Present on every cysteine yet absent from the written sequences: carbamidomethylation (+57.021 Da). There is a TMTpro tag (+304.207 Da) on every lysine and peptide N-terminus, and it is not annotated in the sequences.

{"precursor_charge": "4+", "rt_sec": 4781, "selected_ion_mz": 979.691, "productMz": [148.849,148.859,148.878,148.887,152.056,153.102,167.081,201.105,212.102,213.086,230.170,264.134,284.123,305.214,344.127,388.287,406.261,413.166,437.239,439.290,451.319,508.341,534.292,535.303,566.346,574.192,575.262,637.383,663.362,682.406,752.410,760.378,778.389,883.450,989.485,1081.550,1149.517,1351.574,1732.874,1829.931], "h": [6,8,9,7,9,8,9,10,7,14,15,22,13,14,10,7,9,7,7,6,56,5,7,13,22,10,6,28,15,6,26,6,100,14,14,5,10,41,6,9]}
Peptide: TEQDPNCSDPDAEGVS[Phospho]PPPIESQTPMDADK - 95%
Formula: C147[13C]14H254N37[15N]4O65PS2
Calculated monoisotopic mass: 3914.7361 Da
Explained intensity: 78%
Bonds covered: 15 of 29
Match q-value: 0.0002
Protein: Homeobox protein PKNOX1 (Pknox1, O70477)
Protein's organism: Mus musculus
Measured neutral mass: 3914.735 Da
Order taken from the database: P5-N6, S8-D9, P10-S16, P18-Q23, T24-P25
Marked peaks:
- 212.10: int(PN)
- 213.09: int(DP)
- 284.12: int(PDA)
- 305.21: tag ion
- 344.13: int(PMD)
- 406.26: b1
- 413.17: int(PDAE)
- 437.24: int(PPIE)
- 451.32: y1
- 534.29: int(PPPIE)
- 535.30: b2
- 566.35: y2
- 574.19: int(PNCSD)
- 637.38: y3
- 663.36: b3
- 752.41: y4
- 760.38: b4-H2O
- 778.39: b4
- 883.45: y5
- 989.49: b6
- 1081.55: y7
- 1149.52: b7
- 1351.57: b9
- 1732.87: y13
- 1829.93: y14

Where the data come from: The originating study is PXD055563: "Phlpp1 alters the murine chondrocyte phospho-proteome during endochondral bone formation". The sample analysed here came from Mus musculus. The sample: material: chondrocytes; extract: phosphopeptide enriched (Fe-NTA); fraction: 03. Protease: trypsin. Acquisition was done on Orbitrap Fusion Lumos.